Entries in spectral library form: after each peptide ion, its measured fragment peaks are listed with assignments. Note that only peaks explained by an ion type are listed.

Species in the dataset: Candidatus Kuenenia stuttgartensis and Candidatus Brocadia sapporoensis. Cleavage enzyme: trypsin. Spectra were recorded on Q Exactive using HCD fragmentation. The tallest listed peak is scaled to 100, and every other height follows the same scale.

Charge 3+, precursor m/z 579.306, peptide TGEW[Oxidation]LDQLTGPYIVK
129.103 / 65% "y1-H2O"
130.087 / 28% "y1-NH3"
131.082 / 31% "a2"
136.076 / 45% "Y immonium"
141.066 / 10% "b2-H2O"
147.113 / 52% "y1"
159.077 / 100% "b2"
159.092 / 17% "W immonium"
246.182 / 28% "y2"
256.130 / 8% "TGP internal"
270.110 / 8% "b3-H2O"
288.119 / 24% "b3"
318.146 / 27% "GPY internal"
359.268 / 11% "y3"
374.209 / 12% "PYI internal"
419.194 / 12% "TGPY internal"
431.230 / 10% "GPYI internal"
490.195 / 17% "b4"
522.329 / 10% "y4"
619.385 / 24% "y5"
676.406 / 40% "y6"
777.453 / 57% "y7"
890.539 / 10% "y8"
How sure: fairly high, 90%